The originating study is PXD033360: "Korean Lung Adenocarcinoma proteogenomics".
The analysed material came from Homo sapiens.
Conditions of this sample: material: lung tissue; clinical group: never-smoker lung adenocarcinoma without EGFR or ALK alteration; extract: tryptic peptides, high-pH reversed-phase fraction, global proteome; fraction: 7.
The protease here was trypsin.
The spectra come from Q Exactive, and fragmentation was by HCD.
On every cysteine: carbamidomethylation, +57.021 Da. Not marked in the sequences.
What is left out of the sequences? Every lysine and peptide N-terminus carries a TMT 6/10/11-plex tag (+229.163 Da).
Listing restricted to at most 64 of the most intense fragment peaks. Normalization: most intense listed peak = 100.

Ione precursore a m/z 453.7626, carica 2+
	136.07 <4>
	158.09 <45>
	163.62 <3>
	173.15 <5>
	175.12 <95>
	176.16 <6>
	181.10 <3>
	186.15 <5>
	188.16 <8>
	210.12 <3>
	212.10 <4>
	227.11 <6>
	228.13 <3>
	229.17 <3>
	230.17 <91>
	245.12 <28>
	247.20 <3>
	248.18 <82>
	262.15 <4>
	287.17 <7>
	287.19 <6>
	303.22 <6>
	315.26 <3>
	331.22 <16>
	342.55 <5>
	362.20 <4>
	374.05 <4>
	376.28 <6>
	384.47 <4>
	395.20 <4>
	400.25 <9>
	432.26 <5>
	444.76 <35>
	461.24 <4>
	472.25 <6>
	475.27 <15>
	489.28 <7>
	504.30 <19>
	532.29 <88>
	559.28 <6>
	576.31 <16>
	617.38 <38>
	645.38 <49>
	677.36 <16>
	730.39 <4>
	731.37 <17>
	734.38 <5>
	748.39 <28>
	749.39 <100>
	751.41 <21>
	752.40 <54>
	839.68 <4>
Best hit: TSGGLSR
Confidence: 0.99
Error: -3.0 ppm; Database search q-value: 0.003; From protein: Cingulin (CGN, Q9P2M7); Protein positions: 904-910
Peak assignments: 158.09 is y1-NH3, 175.12 is y1, 228.13 is internal GGL, 230.17 is intact tag, 245.12 is y2-NH3, 262.15 is y2, 303.22 is a1, 331.22 is b1, 432.26 is y4, 444.76 is p-H2O 2+, 472.25 is y5-NH3, 475.27 is b3, 489.28 is y5, 504.30 is a4, 532.29 is b4, 559.28 is y6-NH3, 576.31 is y6, 617.38 is a5, 645.38 is b5